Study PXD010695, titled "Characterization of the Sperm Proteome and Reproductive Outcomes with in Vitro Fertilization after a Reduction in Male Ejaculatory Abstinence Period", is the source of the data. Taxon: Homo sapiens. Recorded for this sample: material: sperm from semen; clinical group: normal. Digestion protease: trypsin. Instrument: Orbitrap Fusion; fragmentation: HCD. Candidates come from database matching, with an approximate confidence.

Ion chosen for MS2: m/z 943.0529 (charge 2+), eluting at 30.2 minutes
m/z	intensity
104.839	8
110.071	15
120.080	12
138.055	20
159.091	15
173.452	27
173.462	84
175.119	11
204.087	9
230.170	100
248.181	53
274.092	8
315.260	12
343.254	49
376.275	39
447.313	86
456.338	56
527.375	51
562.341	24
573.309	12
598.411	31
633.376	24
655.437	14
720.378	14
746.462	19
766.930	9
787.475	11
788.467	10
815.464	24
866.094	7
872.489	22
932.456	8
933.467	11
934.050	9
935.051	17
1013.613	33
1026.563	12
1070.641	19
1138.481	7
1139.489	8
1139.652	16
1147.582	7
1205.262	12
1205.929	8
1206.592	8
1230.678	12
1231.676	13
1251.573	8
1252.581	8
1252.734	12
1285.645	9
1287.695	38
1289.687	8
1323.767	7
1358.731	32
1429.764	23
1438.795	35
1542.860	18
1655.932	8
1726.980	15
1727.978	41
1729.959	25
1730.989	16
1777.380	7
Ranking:
1) [+229.1629]-LLAAGC[+57.0215]GPGLLADAK[+229.1629] (0.99)
Elemental formula: C78[13C]8H147N19[15N]2O23S
Error: +0.2 ppm
Bonds covered: 13 of 14
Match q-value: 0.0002
From protein: Phagosome assembly factor 1 (PHAF1, Q9BSU1)
Taxon: Homo sapiens
Precursor neutral mass: 1884.091 Da
Order taken from the database: P8-G9
Peak assignments:
104.839	8	none
110.071	15	none
120.080	12	none
138.055	20	none
159.091	15	none
173.452	27	none
173.462	84	none
175.119	11	none
204.087	9	none
230.170	100	cleaved tag
248.181	53	none
274.092	8	none
315.260	12	a1
343.254	49	b1
376.275	39	y1
447.313	86	y2
456.338	56	b2
527.375	51	b3
562.341	24	y3
573.309	12	none
598.411	31	b4
633.376	24	y4
655.437	14	b5
720.378	14	none
746.462	19	y5
766.930	9	none
787.475	11	a6
788.467	10	none
815.464	24	b6
866.094	7	none
872.489	22	b7
932.456	8	none
933.467	11	none
934.050	9	parent-18(2+)
935.051	17	none
1013.613	33	y8
1026.563	12	b9
1070.641	19	y9
1138.481	7	none
1139.489	8	none
1139.652	16	b10
1147.582	7	none
1205.262	12	none
1205.929	8	none
1206.592	8	none
1230.678	12	y10
1231.676	13	y10 iso1
1251.573	8	none
1252.581	8	none
1252.734	12	b11
1285.645	9	none
1287.695	38	y11
1289.687	8	none
1323.767	7	b12
1358.731	32	y12
1429.764	23	y13
1438.795	35	b13
1542.860	18	y14
1655.932	8	none
1726.980	15	none
1727.978	41	none
1729.959	25	none
1730.989	16	none
1777.380	7	none